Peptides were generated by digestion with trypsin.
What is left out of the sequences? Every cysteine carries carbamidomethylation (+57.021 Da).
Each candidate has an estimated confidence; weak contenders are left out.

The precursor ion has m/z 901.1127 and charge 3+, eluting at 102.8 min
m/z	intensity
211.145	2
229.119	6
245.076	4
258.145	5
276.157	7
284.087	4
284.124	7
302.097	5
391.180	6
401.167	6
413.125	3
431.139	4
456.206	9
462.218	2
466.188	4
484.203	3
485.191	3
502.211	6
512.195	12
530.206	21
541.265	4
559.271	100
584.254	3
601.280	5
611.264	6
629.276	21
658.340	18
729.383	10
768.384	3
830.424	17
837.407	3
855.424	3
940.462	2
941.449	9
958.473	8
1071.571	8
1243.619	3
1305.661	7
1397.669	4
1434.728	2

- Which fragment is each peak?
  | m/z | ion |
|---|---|
| 229.119 | EV internal |
| 245.076 | DE internal |
| 258.145 | y2-H2O |
| 276.157 | y2 |
| 284.087 | b3-H2O |
| 284.124 | PAD internal |
| 302.097 | b3 |
| 391.180 | y3 |
| 401.167 | GDEV internal |
| 413.125 | b4-H2O |
| 431.139 | b4 |
| 456.206 | PTAAD internal |
| 462.218 | y4 |
| 502.211 | a5 |
| 512.195 | b5-H2O |
| 530.206 | b5 |
| 541.265 | y5-H2O |
| 559.271 | y5 |
| 601.280 | a6 |
| 611.264 | b6-H2O |
| 629.276 | b6 |
| 658.340 | y6 |
| 729.383 | y7 |
| 830.424 | y8 |
| 940.462 | y9-H2O |
| 941.449 | y9-NH3 |
| 958.473 | y9 |
| 1071.571 | y10 |
| 1305.661 | y12 |

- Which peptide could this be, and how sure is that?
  {"EGDEVVPTAADLAQSFLQTAVPADEK": "99%"}

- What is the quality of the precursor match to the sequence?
  With a calculated m/z of 901.1116, the error comes to +1.2 ppm.

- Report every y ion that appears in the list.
  y2, y3, y4, y5, y6, y7, y8, y9, y10 and y12.

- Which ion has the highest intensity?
  The peak at m/z 559.271 belongs to y5, i.e. the last 5 residues (PADEK), charge 1+.